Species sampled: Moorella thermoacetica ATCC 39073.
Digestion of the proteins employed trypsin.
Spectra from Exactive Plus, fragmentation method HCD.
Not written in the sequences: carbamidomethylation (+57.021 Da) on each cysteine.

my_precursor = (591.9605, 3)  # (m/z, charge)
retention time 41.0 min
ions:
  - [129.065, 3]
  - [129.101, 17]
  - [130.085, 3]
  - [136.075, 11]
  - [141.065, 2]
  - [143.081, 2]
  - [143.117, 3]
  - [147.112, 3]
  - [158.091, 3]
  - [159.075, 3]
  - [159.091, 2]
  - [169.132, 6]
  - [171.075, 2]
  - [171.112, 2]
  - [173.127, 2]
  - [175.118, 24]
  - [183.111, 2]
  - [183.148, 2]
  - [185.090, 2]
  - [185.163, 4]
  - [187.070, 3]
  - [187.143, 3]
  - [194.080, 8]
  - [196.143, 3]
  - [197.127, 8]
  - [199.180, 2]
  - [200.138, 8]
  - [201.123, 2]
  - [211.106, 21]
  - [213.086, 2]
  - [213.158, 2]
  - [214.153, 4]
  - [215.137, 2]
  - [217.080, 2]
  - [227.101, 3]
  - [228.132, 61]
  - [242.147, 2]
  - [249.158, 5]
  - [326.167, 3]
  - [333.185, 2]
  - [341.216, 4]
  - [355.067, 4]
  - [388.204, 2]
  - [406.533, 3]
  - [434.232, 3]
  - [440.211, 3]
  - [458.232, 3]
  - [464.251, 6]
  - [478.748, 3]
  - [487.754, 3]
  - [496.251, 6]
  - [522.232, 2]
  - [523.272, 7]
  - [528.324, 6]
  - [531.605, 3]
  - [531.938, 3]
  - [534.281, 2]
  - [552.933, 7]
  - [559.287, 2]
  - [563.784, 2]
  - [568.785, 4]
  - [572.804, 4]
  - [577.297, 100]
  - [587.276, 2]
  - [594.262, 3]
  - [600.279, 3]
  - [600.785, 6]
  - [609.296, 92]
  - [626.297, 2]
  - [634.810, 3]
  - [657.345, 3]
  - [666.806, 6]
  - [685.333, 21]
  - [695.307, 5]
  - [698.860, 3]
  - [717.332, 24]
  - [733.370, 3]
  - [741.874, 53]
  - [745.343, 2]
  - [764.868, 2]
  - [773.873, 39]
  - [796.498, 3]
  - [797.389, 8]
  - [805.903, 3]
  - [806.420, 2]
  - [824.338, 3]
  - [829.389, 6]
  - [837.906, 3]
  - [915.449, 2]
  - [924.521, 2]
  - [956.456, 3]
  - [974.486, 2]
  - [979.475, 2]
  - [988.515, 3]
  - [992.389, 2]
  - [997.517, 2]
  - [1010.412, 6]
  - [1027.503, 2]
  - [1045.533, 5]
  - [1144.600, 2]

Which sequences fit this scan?
VQITDPEALREM(+15.99)AER
Estimated probability: 90%
Could also be: none in contention

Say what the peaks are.
175.118: y1+
522.232: y4+
496.251: y8++
609.296: y10++
666.806: y11++
717.332: y12++
773.873: y13++
837.906: y14++
228.132: b2+
341.216: b3+
158.091: y1-NH3+
458.232: y4-CH4SO+
587.276: y5-CH4SO+
464.251: y8-CH4SO++
577.297: y10-CH4SO++
600.785: y10-NH3++
634.810: y11-CH4SO++
685.333: y12-CH4SO++
741.874: y13-CH4SO++
764.868: y13-H2O++
805.903: y14-CH4SO++
829.389: y14-NH3++
211.106: b2-NH3+
200.138: a2+
185.090: DP-CO internal
187.143: IT-CO internal
197.127: IT-H2O internal
213.086: DP internal
214.153: QI-CO internal
215.137: IT internal
217.080: TD internal
227.101: PE internal
242.147: QI internal

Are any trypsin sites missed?
1 missed, following R10.

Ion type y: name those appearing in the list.
y1, y4, y8, y10, y11, y12, y13 and y14.

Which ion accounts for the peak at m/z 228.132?
The identity of the m/z 228.132 peak is b2+: the first 2 residues (VQ), charge 1+.